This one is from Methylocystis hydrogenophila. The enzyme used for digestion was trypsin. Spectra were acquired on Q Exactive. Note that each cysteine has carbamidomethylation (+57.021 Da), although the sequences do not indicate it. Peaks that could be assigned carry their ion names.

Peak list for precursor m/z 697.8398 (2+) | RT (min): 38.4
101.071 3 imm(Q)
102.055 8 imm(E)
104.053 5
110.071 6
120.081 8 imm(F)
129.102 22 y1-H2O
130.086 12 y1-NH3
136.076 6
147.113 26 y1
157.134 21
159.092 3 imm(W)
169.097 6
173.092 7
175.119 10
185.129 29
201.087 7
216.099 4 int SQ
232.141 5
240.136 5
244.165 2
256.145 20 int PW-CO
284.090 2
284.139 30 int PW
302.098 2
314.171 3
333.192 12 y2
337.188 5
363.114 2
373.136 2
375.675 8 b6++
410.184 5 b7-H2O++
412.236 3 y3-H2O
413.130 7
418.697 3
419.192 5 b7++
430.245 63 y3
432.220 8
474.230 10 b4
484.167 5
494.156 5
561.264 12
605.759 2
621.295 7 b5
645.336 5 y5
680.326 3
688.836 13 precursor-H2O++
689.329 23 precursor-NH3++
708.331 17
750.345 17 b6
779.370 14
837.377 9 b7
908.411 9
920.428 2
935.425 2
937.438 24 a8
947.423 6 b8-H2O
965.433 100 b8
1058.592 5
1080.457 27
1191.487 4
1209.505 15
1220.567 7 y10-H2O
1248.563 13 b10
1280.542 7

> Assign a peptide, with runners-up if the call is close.
1) RTSEFESQPWK: confident